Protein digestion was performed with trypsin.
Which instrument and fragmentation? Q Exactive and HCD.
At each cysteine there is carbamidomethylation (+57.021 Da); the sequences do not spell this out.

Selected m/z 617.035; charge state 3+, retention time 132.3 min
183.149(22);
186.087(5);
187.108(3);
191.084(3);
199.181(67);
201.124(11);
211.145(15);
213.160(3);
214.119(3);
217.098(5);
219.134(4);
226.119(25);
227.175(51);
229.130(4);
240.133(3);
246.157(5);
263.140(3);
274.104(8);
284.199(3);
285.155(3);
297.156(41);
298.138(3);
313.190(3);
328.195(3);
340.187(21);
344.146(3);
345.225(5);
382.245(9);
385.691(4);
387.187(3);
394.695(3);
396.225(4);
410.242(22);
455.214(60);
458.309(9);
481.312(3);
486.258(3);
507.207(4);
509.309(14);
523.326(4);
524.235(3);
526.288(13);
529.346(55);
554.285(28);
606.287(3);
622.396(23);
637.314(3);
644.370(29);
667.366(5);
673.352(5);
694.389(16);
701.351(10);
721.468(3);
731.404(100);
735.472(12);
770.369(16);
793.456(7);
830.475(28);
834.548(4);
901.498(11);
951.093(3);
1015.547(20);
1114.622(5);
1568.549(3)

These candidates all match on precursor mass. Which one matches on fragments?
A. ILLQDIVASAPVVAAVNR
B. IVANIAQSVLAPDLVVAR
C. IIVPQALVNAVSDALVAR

C

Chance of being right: 0.99
Explained peaks: 246.157 [y2 +AR]; 345.225 [y3 +V]; 458.309 [y4 +L]; 529.346 [y5 +A]; 644.370 [y6 +D]; 731.404 [y7 +S]; 830.475 [y8 +V]; 1015.547 [y10 +NA]; 1114.622 [y11 +V]; 227.175 [b2 +II]; 622.396 [b6]; 735.472 [b7 +L]; 834.548 [b8 +V]; 229.130 [y2-NH3]; 328.195 [y3-NH3]; 199.181 [a2]; 186.087 [internal NA]; 187.108 [internal VS]; 213.160 [internal IV]; 214.119 [internal VN]; 226.119 [internal PQ]; 274.104 [internal SDA]; 284.199 [internal ALV]; 285.155 [internal VNA]; 297.156 [internal PQA]; 313.190 [internal QAL]; 387.187 [internal SDAL]; 396.225 [internal VPQA]; 410.242 [internal PQAL]; 509.309 [internal PQALV]